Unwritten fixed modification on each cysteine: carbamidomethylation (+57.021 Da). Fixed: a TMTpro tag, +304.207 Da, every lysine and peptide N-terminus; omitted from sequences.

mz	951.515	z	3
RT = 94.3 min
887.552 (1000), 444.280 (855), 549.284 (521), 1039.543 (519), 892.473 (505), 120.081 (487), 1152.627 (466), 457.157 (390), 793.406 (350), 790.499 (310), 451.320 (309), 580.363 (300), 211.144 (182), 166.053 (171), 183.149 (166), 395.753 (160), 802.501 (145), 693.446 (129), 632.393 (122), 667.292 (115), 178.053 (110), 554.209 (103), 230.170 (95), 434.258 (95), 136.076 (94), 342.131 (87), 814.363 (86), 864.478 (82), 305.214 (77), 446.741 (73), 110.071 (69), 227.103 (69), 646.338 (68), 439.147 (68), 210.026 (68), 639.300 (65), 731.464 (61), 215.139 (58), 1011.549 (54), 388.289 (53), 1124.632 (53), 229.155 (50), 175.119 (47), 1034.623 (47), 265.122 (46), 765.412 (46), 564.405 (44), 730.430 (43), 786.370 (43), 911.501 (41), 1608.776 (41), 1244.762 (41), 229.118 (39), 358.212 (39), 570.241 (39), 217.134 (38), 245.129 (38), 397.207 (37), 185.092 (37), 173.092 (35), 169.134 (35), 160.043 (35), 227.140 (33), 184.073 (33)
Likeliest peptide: EDPFVFIPEDDPLFPPIEK, very strong, 99%
Share of listed intensity explained: 80% | Bonds covered: 14 of 18 | From protein: RNA cytosine C(5)-methyltransferase NSUN2 (Nsun2, Q1HFZ0) | Residues: 516-534 | Species: Mus musculus | Neutral mass: 2851.523 Da | Order not shown by the fragments: P8-D11, P12-L13
Identified fragments:
887.552 → y5
444.280 → y5++
549.284 → b2
1039.543 → b6
892.473 → b5
120.081 → F immonium
1152.627 → b7
457.157 → internal PEDD
793.406 → b4
790.499 → y4
451.320 → y1
580.363 → y2
211.144 → internal IP
183.149 → internal IP-CO
395.753 → y4++
693.446 → y3
667.292 → internal PEDDPL
554.209 → internal PEDDP
434.258 → b1
342.131 → internal PED
864.478 → a5
305.214 → tag ion
227.103 → internal PE
646.338 → b3
1011.549 → a6
1124.632 → a7
1034.623 → y6
765.412 → a4
1608.776 → b11
1244.762 → y8
358.212 → internal FIP
217.134 → internal PF-CO
245.129 → internal PF

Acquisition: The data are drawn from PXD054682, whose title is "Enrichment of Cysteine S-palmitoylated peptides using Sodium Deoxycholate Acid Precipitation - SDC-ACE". The study's record names Acyrthosiphon pisum and Mus musculus. Sample details: material: tissue membrane protein fraction (pooled TMT mix of six tissues); tmt channels: kidney, heart, brain, liver, brown adipose tissue, white adipose tissue (2 replicates each), tissue mixture; extract: SDC-ACE enriched de-palmitoylated peptides; method: TMTpro labelling, high pH RP fractionation, Orbitrap Exploris 480, HCD; fraction: high pH fraction 04. Digestion was done with trypsin. How were the ions fragmented? By HCD.